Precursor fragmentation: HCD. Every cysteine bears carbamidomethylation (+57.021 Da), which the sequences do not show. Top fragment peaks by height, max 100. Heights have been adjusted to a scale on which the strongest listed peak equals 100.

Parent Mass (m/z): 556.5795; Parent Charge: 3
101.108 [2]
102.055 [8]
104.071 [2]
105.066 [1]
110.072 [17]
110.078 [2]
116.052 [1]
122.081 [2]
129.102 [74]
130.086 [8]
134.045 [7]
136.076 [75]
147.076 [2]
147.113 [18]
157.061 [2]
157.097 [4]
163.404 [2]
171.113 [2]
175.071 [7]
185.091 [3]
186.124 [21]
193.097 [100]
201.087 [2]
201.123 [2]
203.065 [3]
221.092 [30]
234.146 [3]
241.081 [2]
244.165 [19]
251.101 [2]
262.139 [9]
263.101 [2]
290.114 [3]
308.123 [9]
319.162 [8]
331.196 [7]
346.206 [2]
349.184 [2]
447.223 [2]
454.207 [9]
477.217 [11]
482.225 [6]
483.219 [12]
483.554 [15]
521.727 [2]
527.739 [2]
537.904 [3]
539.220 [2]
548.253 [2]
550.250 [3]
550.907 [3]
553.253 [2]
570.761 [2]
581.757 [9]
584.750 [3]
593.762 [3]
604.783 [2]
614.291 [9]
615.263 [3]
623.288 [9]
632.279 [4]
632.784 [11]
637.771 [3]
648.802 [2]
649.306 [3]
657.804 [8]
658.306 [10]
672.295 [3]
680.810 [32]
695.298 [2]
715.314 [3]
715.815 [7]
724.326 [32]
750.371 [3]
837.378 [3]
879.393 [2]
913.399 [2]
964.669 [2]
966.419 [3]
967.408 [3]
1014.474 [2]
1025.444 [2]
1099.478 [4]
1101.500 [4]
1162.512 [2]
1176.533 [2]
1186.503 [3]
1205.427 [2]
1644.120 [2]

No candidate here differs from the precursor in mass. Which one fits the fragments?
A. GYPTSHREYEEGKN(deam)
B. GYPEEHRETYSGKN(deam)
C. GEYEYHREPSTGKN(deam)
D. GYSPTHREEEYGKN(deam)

Result: D, GYSPTHREEEYGKN(deam).

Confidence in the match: almost certain, 99%
Marked peaks: a2 = 193.097, imm(Y) = 136.076, y11²⁺ = 680.810, y12²⁺ = 724.326, b2 = 221.092, internal GK = 186.124, imm(H) = 110.072, y12³⁺ iso1 = 483.554, y12³⁺ = 483.219, y11³⁺ = 454.207, y2 = 262.139, y9²⁺ = 581.757, b3 = 308.123, imm(E) = 102.055, y3 = 319.162, y12-NH3²⁺ = 715.815, y1 = 134.045, y4 = 482.225, internal SP-CO = 157.097, y10²⁺ = 632.279, internal SP = 185.091, b10 = 1186.503, b3-H2O = 290.114, b10-H2O²⁺ = 584.750, b10²⁺ = 593.762, precursor-NH3³⁺ = 550.907, y12-H2O²⁺ = 715.314, y11-NH3²⁺ = 672.295, y8 = 1025.444, y9 = 1162.512, internal YGK = 349.184, internal YS = 251.101, imm(K) = 101.108